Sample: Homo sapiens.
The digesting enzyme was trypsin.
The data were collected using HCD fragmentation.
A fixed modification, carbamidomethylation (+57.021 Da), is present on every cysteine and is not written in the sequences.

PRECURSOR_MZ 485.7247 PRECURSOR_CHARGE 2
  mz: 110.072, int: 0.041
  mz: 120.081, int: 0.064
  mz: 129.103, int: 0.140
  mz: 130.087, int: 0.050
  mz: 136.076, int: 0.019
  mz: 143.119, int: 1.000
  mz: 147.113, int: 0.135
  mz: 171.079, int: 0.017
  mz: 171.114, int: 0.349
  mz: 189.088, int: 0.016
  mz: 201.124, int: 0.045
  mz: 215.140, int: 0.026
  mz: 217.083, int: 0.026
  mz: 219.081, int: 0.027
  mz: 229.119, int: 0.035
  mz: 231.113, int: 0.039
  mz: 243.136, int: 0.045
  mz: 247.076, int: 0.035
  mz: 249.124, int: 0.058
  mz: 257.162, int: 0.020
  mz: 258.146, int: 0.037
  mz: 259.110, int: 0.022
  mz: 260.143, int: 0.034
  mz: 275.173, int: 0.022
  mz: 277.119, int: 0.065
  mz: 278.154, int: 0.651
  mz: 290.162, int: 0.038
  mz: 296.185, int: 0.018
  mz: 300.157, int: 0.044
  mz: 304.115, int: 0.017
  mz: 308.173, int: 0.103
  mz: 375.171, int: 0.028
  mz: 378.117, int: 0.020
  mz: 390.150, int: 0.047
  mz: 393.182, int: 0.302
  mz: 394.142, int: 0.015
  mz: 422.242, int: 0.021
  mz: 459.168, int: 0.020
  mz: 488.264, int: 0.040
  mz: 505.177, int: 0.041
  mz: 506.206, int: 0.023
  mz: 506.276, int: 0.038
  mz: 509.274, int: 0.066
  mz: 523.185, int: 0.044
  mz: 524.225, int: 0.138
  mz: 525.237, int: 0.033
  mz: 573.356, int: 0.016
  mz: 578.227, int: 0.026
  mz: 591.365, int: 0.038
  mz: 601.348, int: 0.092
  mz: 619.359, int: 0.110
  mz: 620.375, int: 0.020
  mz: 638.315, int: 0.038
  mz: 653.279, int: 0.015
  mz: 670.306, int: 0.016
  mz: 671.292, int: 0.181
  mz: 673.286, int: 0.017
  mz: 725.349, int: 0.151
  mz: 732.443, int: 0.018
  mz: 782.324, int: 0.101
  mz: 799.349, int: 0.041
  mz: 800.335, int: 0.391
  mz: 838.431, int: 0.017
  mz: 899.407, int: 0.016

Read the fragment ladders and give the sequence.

Neutral mass 969.435 Da (precursor m/z 485.7247, 2+).

y ladder, starting at 19.018 for water plus a proton, read from the C-terminus:
y1 147.113: +128.095 = K
y2 278.154: +131.041 = M
y3 393.182: +115.028 = a gap consistent with D
y4 524.225: +131.043 = M
y5 671.292: +147.067 = F
y6 800.335: +129.043 = E
y7 899.407: +99.072 = V
Intact peptide (MH+) less the final y ion: 71.04 = A

The b-ion series, read from the N-terminus, with a start of 1.007 (one proton):
b2 171.114: +170.107 = maybe A + V, or G + L/I; order not shown
b3 300.157: +129.043 = E

Combined: AVEFM[gap 115.028]MK. These steps give only the mass of each gap.

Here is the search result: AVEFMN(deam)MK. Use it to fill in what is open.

- N(deam): calculated 115.027, observed 115.028
Its calculated mass is 969.430 Da, and the precursor gives 969.435.

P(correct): 99%
Fragment matches:
- F immonium, 120.081
- y(1)-H2O, 129.103
- y(1)-NH3, 130.087
- a(2), 143.119
- y(1), 147.113
- b(2), 171.114
- internal-VE-CO, 201.124
- internal-MN(deam)-CO, 219.081
- internal-VE, 229.119
- internal-MN(deam), 247.076
- internal-EF-CO, 249.124
- internal-EF-H2O, 259.110
- y(2)-H2O, 260.143
- internal-EF, 277.119
- y(2), 278.154
- b(3), 300.157
- y(3)-H2O, 375.171
- internal-MN(deam)M, 378.117
- y(3), 393.182
- internal-FMN(deam), 394.142
- internal-EFMN(deam), 523.185
- y(4), 524.225
- y(5), 671.292
- y(6)-H2O, 782.324
- y(6), 800.335
- y(7), 899.407